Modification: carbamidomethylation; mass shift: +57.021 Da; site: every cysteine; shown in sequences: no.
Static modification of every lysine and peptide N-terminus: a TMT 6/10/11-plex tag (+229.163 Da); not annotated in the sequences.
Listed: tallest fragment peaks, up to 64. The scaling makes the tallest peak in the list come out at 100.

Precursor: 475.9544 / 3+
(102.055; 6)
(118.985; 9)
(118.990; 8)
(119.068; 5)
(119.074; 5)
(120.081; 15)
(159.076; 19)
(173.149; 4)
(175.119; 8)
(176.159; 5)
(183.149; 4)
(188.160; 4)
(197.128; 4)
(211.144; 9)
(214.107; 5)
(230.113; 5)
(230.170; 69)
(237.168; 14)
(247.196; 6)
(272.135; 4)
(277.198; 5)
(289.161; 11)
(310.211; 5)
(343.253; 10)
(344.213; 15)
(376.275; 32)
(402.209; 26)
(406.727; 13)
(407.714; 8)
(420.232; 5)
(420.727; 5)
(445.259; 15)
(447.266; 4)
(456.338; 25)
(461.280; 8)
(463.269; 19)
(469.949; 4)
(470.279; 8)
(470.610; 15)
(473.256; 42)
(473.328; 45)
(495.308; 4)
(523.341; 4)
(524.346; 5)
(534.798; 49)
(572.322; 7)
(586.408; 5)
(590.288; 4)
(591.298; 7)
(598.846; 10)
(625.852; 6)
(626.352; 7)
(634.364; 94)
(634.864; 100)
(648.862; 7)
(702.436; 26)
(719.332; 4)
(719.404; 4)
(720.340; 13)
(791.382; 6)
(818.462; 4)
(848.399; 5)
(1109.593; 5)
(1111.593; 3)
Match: unidentified

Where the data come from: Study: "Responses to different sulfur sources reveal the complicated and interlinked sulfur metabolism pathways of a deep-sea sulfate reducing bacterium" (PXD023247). In terms of species, the sample is from Oceanidesulfovibrio marinus. Protease for the digest: trypsin. Acquisition details: instrument Q Exactive Plus, fragmentation HCD.